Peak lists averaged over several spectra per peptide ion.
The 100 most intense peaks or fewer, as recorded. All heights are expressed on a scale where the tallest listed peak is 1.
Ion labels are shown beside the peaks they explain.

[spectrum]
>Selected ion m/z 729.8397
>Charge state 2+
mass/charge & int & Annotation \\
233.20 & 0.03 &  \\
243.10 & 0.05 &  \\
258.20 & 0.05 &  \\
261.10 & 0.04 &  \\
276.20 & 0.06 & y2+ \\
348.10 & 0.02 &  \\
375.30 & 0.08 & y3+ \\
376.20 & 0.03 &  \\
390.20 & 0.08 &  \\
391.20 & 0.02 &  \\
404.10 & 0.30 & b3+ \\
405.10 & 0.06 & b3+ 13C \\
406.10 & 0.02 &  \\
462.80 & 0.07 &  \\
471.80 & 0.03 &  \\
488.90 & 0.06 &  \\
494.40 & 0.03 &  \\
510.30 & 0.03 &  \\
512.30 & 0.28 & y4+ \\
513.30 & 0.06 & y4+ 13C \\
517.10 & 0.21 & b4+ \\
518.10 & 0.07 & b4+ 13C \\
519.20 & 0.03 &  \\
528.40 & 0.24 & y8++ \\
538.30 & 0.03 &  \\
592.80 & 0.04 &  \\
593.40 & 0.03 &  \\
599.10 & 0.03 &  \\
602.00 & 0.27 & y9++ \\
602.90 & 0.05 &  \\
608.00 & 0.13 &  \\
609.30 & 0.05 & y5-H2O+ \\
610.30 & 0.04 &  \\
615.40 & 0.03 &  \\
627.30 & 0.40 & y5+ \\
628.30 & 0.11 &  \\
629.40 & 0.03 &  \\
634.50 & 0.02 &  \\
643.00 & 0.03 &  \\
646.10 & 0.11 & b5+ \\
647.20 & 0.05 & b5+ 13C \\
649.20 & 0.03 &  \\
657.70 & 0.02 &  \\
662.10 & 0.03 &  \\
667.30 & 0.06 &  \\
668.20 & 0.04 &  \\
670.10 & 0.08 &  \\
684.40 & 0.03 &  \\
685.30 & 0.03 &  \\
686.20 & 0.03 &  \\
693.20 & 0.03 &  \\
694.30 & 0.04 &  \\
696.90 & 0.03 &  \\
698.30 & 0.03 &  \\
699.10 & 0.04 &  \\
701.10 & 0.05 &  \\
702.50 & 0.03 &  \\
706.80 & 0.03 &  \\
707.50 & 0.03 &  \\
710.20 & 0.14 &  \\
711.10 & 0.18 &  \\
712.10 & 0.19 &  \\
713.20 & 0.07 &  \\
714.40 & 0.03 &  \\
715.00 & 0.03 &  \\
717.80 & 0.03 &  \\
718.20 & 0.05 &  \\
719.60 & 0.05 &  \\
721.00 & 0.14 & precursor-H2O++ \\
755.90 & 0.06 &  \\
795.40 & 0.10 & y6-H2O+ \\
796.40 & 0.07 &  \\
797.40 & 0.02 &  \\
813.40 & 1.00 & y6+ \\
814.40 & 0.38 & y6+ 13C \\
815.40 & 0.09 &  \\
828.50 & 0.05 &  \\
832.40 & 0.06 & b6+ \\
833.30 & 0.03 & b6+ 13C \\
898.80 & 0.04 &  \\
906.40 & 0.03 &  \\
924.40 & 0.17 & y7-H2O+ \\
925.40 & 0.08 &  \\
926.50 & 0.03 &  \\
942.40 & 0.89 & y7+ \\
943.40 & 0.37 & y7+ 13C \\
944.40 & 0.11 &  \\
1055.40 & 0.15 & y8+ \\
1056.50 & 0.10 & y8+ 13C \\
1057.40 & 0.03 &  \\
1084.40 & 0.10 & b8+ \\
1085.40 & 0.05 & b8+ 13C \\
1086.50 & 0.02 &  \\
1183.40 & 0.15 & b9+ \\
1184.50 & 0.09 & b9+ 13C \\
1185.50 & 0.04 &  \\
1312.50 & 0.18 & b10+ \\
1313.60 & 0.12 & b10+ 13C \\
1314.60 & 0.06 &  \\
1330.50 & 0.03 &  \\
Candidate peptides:
1. C(pyrocam)IFLEWDHVEK | almost certain
Calculated mass: 1457.6649 Da | Protein match: Leucine-rich glioma-inactivated protein 1 (Lgi1, Q8K4Y5) | Position in protein: 260-270 | Organism: Rattus norvegicus | Order not fixed by the main ion series: C1-I2

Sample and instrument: The material is from Rattus norvegicus. Fragmentation was done with CID. Fragment tolerance: 0.5 m/z.